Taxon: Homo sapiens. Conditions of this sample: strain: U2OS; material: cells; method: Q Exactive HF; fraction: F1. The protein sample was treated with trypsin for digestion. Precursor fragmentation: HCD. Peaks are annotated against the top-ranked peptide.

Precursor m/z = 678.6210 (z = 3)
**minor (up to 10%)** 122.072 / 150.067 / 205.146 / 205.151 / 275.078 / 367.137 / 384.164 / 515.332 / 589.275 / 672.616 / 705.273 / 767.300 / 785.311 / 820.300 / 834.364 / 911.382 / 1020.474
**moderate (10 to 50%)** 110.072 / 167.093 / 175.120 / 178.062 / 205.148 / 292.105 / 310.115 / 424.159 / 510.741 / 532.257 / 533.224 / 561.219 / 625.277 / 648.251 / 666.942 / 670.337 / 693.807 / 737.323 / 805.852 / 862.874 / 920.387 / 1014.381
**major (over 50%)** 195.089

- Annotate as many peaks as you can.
  110.072 is immonium H, 167.093 is a2, 175.120 is y1, 195.089 is b2, 292.105 is b3-H2O, 310.115 is b3, 367.137 is b4, 424.159 is b5, 510.741 is y8^2+, 533.224 is a6, 561.219 is b6, 625.277 is y11^2+, 648.251 is b7, 672.616 is parent-H2O^3+, 693.807 is y12^2+, 737.323 is y13^2+, 767.300 is b8-H2O, 785.311 is b8, 805.852 is y14^2+, 834.364 is y15^2+, 862.874 is y16^2+, 911.382 is y17-H2O^2+, 920.387 is y17^2+, 1014.381 is b11, 1020.474 is y8

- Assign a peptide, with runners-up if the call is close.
  1. GHDGGHSHGGDMSN[Deamidated]RPVC[Carbamidomethyl]R | secure

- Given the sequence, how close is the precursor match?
  Compared with the calculated m/z (678.6186), the error amounts to +3.5 ppm.